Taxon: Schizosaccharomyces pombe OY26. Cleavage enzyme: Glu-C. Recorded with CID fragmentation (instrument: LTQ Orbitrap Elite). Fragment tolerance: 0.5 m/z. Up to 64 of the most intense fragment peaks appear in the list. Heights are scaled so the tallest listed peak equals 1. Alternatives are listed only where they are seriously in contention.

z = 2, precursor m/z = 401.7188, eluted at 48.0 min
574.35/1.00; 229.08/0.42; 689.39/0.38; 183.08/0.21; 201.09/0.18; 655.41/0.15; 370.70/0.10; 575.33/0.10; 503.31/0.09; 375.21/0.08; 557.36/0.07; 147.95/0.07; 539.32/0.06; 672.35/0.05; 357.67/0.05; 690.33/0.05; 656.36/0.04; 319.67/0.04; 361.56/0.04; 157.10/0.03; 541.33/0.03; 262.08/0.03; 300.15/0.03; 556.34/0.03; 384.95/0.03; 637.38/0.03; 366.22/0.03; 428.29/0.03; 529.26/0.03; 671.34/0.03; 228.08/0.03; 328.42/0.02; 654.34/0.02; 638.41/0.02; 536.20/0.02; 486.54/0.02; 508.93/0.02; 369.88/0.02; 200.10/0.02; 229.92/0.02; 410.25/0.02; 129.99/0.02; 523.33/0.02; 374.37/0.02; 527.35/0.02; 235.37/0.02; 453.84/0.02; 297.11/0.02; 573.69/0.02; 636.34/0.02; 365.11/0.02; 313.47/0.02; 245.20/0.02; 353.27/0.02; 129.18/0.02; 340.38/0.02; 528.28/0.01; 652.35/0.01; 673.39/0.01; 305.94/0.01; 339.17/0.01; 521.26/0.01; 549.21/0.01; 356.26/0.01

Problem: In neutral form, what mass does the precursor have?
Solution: 801.423 Da. Working: subtract the proton mass 1.00728 from the m/z, then multiply by 2.

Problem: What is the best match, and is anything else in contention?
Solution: LDAKINE
ID confidence: 0.99

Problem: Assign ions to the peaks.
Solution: 147.95: y1+ | 262.08: y2+ | 375.21: y3+ | 503.31: y4+ | 574.35: y5+ | 689.39: y6+ | 229.08: b2+ | 300.15: b3+ | 428.29: b4+ | 541.33: b5+ | 655.41: b6+ | 556.34: y5-H2O+ | 557.36: y5-NH3+ | 671.34: y6-H2O+ | 672.35: y6-NH3+ | 637.38: b6-H2O+ | 201.09: a2+ | 575.33: y5+ isotope | 656.36: b6+ isotope | 673.39: y6-NH3+ isotope | 690.33: y6+ isotope